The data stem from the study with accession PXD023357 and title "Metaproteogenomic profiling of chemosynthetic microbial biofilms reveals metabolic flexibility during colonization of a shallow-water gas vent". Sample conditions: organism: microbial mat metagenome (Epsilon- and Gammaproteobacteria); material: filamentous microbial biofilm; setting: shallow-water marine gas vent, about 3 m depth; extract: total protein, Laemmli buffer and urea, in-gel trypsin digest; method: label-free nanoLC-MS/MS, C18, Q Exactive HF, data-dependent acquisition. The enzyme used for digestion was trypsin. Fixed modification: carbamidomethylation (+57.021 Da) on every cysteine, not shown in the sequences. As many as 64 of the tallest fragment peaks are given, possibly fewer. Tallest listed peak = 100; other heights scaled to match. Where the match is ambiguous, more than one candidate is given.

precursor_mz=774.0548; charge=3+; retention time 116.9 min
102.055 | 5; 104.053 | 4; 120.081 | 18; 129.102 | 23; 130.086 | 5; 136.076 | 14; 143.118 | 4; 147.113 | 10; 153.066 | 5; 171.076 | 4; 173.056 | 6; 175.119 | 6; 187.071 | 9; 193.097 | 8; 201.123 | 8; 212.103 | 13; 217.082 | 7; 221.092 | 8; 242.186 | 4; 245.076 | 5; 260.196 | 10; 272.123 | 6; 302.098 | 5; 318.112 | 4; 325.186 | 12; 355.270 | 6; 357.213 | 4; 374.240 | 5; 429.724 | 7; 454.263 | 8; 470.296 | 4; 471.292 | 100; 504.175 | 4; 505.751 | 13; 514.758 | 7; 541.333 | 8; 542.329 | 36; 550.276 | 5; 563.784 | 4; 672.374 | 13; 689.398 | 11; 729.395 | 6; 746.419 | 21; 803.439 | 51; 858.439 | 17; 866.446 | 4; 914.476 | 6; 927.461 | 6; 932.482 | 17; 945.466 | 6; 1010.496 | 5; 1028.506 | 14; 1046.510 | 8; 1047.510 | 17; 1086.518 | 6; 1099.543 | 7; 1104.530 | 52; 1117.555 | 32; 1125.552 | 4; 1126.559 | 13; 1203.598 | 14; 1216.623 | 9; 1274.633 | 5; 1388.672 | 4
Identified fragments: none
Likeliest peptide: none found
Neutral mass: 2319.143 Da